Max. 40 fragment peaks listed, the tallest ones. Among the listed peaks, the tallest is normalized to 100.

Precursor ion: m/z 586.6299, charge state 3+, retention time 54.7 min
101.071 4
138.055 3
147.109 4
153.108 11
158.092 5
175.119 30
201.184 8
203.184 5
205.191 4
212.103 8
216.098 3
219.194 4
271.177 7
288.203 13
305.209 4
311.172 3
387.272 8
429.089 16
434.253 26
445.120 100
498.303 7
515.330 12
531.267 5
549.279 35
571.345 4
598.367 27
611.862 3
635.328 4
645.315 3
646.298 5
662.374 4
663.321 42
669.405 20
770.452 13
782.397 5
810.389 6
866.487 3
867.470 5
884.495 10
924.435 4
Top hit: (itraq8)-EDNFNTAM(ox)QVLR
How sure: 99%
Modified residues: an iTRAQ 8-plex tag on the N-terminus and oxidation on M8
Monoisotopic mass: 1756.8721 Da
Explained intensity: 62%
From protein: Exosome RNA helicase MTR4 (Mtrex, A0A8I5ZXU0)
Protein positions: 340-351
Precursor neutral mass: 1756.868 Da
Identified fragments: b3 at 663.321; b2 at 549.279; y1 at 175.119; y5-CH4SO at 598.367; b1 at 434.253; y6-CH4SO at 669.405; y2 at 288.203; y7-CH4SO at 770.452; y4 at 515.330; y8-CH4SO at 884.495; y3 at 387.272; y2-NH3 at 271.177; y4-NH3 at 498.303; b4 at 810.389; a4 at 782.397; b3-NH3 at 646.298; y1-NH3 at 158.092; b2-H2O at 531.267; y5 at 662.374; immonium Q at 101.071; a3 at 635.328; tag ion at 305.209; b5 at 924.435; int(NT) at 216.098; b3-H2O at 645.315

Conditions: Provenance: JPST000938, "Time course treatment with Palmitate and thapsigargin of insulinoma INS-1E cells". Sample species: Rattus rattus. The sample: material: INS-1E insulinoma cells; strain: INS-1E. The peptides result from digestion with trypsin. These are HCD spectra acquired on LTQ Orbitrap Velos.